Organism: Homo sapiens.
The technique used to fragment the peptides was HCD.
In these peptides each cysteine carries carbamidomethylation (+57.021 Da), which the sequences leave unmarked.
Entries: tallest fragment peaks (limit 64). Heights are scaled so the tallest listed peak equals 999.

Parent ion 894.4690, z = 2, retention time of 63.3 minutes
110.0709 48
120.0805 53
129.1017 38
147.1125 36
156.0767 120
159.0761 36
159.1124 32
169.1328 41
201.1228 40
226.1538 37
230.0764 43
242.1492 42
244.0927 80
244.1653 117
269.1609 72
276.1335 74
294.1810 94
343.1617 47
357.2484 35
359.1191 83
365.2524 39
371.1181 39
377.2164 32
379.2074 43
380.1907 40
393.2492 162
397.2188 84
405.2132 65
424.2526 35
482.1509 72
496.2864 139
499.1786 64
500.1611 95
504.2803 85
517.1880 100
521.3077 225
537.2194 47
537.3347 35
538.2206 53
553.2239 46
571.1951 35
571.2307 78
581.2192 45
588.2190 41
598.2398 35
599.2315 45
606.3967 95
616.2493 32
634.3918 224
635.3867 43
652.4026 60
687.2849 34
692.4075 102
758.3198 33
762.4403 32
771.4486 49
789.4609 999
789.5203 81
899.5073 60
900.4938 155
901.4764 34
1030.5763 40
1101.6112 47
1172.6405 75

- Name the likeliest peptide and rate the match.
  GTDNEVAALQPPVVQLH (secure)

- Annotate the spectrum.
  110.0709 [imm(H)] | 156.0767 [y1] | 159.0761 [b2] | 230.0764 [int. DN] | 242.1492 [int. LQ] | 244.0927 [int. NE] | 269.1609 [y2] | 294.1810 [int. PPV] | 343.1617 [int. NEV] | 359.1191 [int. DNE] | 371.1181 [b4-NH3] | 379.2074 [y3-H2O] | 380.1907 [y3-NH3] | 393.2492 [int. PPVV] | 397.2188 [y3] | 424.2526 [int. PVVQ] | 496.2864 [y4] | 499.1786 [b5-H2O] | 500.1611 [b5-NH3] | 517.1880 [b5] | 521.3077 [int. PPVVQ] | 537.3347 [int. PVVQL] | 598.2398 [b6-H2O] | 599.2315 [b6-NH3] | 634.3918 [int. PPVVQL] | 692.4075 [y6] | 789.4609 [y7] | 900.4938 [y8-NH3]

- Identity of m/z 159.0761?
  Ion b2 is the peak at m/z 159.0761: the first 2 residues (GT), charge 1+.

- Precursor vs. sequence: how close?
  Error in ppm: +1.2 (calculated m/z 894.4680).